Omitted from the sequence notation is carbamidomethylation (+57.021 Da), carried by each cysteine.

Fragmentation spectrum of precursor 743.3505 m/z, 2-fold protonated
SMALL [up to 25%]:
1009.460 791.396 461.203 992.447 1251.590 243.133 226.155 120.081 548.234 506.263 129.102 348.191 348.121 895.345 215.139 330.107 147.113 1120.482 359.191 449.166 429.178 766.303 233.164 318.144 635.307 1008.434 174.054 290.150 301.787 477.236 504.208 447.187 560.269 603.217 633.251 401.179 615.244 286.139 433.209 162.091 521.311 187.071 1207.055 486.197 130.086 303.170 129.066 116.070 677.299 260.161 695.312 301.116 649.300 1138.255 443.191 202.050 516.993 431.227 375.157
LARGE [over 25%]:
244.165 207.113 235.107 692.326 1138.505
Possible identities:
1. SFIEW[Dioxidation]VGEFDPK (prob. 90%)
Formula: C70H96N14O22; Monoisotopic mass: 1484.6824 Da; Precursor error: +2.7 ppm; Share of listed intensity explained: 89%; Backbone bonds with an ion: 10 of 11; Protein: Rab GDP dissociation inhibitor (SMACR_01701, A0A8S9A132); Location: 152-163; Organism: Sordaria macrospora
Peak labels: Imm-F = 120.081; y1-H2O = 129.102; y1-NH3 = 130.086; y1 = 147.113; int GE = 187.071; a2 = 207.113; int IE-CO = 215.139; y2-H2O = 226.155; b2 = 235.107; int IE = 243.133; y2 = 244.165; int VGE = 286.139; int W[Dioxidation]V-CO = 290.150; int W[Dioxidation]V = 318.144; int EW[Dioxidation]-H2O = 330.107; int EW[Dioxidation] = 348.121; b3 = 348.191; y3 = 359.191; int EW[Dioxidation]V-H2O = 429.178; int VGEF = 433.209; int IEW[Dioxidation]-H2O = 443.191; int EW[Dioxidation]V = 447.187; int GEFD = 449.166; int IEW[Dioxidation] = 461.203; b4 = 477.236; int EW[Dioxidation]VG = 504.208; y4 = 506.263; int IEW[Dioxidation]V = 560.269; y5 = 635.307; b5-H2O = 677.299; y6 = 692.326; b5 = 695.312; y7 = 791.396; y8-NH3 = 992.447; y8 = 1009.460; y9-H2O = 1120.482; y9 = 1138.505; y10 = 1251.590

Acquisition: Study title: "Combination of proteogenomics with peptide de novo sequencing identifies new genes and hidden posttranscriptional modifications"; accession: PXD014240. The sample under study is from Sordaria macrospora. Sample details: strain: R19027 (wild type); genotype: wild type; genome: PRJNA391581; material: mycelium; time: 7 days; medium: BMM liquid medium; method: trypsin digestion, pH 8. Cleaved with trypsin.